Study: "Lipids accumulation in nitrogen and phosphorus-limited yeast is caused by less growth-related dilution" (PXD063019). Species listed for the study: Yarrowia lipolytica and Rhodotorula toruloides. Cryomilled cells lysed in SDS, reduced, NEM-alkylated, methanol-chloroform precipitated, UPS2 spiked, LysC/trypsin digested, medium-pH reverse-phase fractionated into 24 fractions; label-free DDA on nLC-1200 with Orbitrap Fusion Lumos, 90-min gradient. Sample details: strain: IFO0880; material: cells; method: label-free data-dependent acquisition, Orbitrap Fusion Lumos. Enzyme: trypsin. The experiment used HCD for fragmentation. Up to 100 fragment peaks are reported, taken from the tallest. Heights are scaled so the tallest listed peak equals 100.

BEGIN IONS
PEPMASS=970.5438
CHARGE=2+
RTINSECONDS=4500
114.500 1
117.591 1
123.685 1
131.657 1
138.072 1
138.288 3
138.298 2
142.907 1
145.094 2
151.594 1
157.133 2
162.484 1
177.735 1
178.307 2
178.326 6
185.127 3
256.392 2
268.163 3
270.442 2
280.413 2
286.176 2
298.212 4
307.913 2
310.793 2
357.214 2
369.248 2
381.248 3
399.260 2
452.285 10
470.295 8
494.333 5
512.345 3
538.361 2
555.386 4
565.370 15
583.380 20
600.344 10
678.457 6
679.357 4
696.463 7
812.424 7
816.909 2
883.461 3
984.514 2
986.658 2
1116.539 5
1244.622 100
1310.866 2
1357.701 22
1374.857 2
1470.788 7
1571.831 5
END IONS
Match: IALATLLPYTAPDAPERK - very strong
Mods: none
Calculated monoisotopic mass: 1939.0779 Da
Precursor mass error: -2.5 ppm
Cleavages seen: 10 of 17
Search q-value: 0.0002
Order taken from the database: I1-A2, P8-Y9, P12-D13, A14-K18
Peak annotations: 157.133 a2+ | 185.127 b2+ | 268.163 LAT-H2O internal | 286.176 LAT internal | 298.212 b3+ | 357.214 ALAT internal | 369.248 b4+ | 399.260 LATL internal | 452.285 b5-H2O+ | 470.295 b5+ | 555.386 a6+ | 565.370 b6-H2O+ | 583.380 b6+ | 600.344 y5+ | 678.457 b7-H2O+ | 679.357 y12++ | 696.463 b7+ | 812.424 y7+ | 883.461 y8+ | 984.514 y9+ | 1244.622 y11+ | 1357.701 y12+ | 1470.788 y13+ | 1571.831 y14+